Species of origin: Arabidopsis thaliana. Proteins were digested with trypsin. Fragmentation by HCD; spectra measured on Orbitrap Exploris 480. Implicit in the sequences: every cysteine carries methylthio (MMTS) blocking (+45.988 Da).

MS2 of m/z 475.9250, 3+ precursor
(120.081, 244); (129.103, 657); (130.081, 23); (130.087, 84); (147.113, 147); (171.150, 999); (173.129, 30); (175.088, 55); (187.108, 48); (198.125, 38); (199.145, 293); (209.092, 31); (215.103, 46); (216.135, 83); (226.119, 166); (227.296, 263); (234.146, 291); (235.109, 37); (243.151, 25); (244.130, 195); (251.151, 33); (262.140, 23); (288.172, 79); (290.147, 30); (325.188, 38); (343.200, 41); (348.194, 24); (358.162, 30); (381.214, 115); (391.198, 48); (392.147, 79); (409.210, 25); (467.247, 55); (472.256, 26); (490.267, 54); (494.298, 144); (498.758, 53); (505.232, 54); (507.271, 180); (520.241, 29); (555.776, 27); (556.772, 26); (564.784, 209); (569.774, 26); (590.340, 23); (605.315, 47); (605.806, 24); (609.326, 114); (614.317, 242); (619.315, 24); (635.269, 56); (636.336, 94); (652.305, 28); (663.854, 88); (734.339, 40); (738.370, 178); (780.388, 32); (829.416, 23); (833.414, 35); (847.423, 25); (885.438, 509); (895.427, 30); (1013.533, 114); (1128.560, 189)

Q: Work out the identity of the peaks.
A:
y1	147.113
y2	234.146
y3	381.214
y4	494.298
y5	609.326
y6	738.370
y7	885.438
y8	1013.533
y8++	507.271
y9	1128.560
y9++	564.784
y10++	614.317
y11++	663.854
b2	199.145
y1-H2O	129.103
y1-NH3	130.087
y2-H2O	216.135
y8-NH3++	498.758
y9-H2O++	555.776
y10-H2O++	605.315
y10-NH3++	605.806
a2	171.150
internal-VD-CO	187.108
internal-VD	215.103
internal-FS	235.109
internal-DK	244.130
internal-VDK	343.200
internal-LFS	348.194
internal-EDL	358.162
internal-DKF	391.198
internal-FED	392.147
internal-VDKF	490.267
internal-FEDL	505.232
internal-DKFE	520.241
immonium F	120.081

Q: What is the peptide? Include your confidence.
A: VVVDKFEDLFSK [99%]